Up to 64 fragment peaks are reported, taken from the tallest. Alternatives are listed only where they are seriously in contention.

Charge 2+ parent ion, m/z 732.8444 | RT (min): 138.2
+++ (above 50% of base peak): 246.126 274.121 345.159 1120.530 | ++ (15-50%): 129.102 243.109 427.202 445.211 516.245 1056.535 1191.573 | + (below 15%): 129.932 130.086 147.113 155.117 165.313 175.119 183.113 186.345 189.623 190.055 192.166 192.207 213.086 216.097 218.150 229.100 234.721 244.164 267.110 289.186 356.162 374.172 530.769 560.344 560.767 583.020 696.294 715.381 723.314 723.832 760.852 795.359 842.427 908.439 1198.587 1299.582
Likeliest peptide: C(cam)LAPDLVGM(ox)GNSSK
Probability: 90%
PTMs: carbamidomethylation on C1 and oxidation on M9 | Precursor mass error: -0.4 ppm | Bonds covered: 6 of 13 | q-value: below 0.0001 | Observed mass: 1463.674 Da | Order taken from the database: C1-L2, P4-D5, G8-S13
Fragment ions:
147.113  y1 +K
696.294  y7
795.359  y8 +V
908.439  y9 +L
1120.530  y11 +PD
560.767  y11(2+)
1191.573  y12 +A
274.121  b2 +C(cam)L
345.159  b3 +A
129.102  y1-H2O
130.086  y1-NH3
1056.535  y11-CH4SO
246.126  a2
723.832  prec-H2O(2+)
213.086  int(PD)

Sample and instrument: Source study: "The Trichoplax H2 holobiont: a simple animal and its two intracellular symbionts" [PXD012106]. Sample organism: Trichoplax sp. H2. Protease used: trypsin. Fragmentation was carried out by HCD, with Q Exactive as the instrument.